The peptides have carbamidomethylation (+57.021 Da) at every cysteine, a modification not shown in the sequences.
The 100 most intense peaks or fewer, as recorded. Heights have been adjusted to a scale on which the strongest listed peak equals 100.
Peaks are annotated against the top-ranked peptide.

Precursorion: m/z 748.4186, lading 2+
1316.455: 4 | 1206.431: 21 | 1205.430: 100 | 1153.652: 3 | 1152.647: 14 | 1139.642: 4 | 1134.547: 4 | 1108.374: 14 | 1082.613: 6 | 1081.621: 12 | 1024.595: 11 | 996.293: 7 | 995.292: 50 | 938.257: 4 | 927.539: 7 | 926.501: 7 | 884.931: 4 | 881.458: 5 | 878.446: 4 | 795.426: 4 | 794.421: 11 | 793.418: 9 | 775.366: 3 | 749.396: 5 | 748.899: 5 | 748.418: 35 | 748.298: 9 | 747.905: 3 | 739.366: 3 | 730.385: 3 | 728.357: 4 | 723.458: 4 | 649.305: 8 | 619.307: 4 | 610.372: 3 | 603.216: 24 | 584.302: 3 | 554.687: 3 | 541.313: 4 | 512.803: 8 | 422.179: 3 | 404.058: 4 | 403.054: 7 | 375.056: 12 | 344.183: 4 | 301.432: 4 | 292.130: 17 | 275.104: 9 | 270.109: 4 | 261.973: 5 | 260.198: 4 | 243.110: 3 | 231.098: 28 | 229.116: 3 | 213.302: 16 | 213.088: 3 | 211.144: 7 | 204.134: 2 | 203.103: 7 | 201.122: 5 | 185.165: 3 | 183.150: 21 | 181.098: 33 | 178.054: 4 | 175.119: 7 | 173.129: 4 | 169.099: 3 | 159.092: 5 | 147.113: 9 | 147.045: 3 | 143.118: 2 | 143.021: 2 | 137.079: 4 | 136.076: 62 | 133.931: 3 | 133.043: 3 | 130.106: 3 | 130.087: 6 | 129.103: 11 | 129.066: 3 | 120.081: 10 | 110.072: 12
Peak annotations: 147.11 (y1), 260.20 (y2), 610.37 (y5), 723.46 (y6), 927.54 (y8), 1024.60 (y9), 512.80 (y9++), 1081.62 (y10), 541.31 (y10++), 1152.65 (y11), 231.10 (b2), 344.18 (b3), 129.10 (y1-H2O), 130.09 (y1-NH3), 213.09 (b2-H2O), 203.10 (a2), 748.42 (precursor++), 110.07 (immonium H), 120.08 (immonium F), 130.11 (y1-H2O isotope), 1153.65 (y11 isotope)
Ranking: {"TEIAGPGFINVHLK": "99%"}
PTMs: none
Error: +2.1 ppm
Share of listed intensity explained: 25%
Bonds covered: 9 of 13
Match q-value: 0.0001

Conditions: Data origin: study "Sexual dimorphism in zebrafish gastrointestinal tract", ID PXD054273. Taxonomy: Danio rerio. The sample: material: gastrointestinal tract. Proteins were subjected to digestion with trypsin. Mass spectrometer: Q Exactive HF. Fragmentation method: HCD.